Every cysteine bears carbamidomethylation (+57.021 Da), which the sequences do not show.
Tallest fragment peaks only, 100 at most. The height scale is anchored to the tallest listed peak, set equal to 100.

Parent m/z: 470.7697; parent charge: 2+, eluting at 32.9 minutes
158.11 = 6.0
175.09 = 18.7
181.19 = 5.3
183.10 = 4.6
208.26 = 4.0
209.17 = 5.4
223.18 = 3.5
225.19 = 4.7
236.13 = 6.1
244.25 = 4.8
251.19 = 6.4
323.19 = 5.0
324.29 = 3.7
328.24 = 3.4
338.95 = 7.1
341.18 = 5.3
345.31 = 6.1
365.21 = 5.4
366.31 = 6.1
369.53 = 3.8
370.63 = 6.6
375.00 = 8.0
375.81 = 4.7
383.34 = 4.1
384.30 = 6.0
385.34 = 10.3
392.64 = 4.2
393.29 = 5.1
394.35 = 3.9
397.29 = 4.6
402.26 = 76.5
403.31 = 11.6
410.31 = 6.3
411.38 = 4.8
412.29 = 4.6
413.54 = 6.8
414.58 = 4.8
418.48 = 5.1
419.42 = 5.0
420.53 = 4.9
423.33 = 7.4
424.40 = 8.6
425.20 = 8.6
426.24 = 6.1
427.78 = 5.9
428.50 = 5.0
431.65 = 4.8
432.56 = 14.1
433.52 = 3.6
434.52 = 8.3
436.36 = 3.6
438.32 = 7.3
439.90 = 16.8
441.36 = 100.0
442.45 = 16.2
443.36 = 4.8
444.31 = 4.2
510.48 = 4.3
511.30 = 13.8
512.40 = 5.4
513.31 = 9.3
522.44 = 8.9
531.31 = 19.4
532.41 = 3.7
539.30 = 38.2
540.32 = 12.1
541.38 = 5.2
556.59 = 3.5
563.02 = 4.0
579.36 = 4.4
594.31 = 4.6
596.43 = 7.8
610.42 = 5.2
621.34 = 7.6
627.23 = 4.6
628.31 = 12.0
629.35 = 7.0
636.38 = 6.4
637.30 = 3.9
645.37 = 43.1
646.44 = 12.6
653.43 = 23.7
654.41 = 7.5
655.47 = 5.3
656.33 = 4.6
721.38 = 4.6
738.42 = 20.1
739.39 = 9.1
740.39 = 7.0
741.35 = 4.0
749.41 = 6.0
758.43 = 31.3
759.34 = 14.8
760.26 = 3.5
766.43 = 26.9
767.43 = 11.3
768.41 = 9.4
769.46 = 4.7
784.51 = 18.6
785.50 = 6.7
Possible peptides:
1. [Delta:H(2)C(2)]-RLNEGGLR [fairly confident, 90%]
Calculated monoisotopic mass: 939.5250 Da | Error: -0.2 ppm | Explained intensity: 45% | Bonds covered: 7 of 7 | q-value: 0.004 | Precursor neutral mass: 939.525 Da
Peaks accounted for:
- 158.11: y1-NH3
- 175.09: y1
- 183.10: b1
- 328.24: y3-NH3
- 345.31: y3
- 393.29: b3-NH3
- 402.26: y4
- 403.31: y4 iso1
- 410.31: b3
- 511.30: a4
- 513.31: y5-H2O
- 531.31: y5
- 532.41: y5 iso1
- 539.30: b4
- 540.32: b4 iso1
- 628.31: y6-NH3
- 645.37: y6
- 646.44: y6 iso1
- 653.43: b6
- 654.41: b6 iso1
- 738.42: a7
- 749.41: b7-NH3
- 758.43: y7
- 759.34: y7 iso1
- 766.43: b7
- 767.43: b7 iso1

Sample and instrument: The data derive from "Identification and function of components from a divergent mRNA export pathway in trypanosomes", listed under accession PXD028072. Sample source (organism): Trypanosoma cruzi Dm28c. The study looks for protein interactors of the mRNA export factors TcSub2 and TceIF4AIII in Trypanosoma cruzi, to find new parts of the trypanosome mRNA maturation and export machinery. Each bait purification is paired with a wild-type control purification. Recorded for this sample: strain: Dm28c; treatment: pull-down bait TcSub2. Protease for the digest: trypsin. Spectrometer: LTQ Orbitrap XL ETD. Fragments were measured at unit resolution, so match them within 0.5 m/z.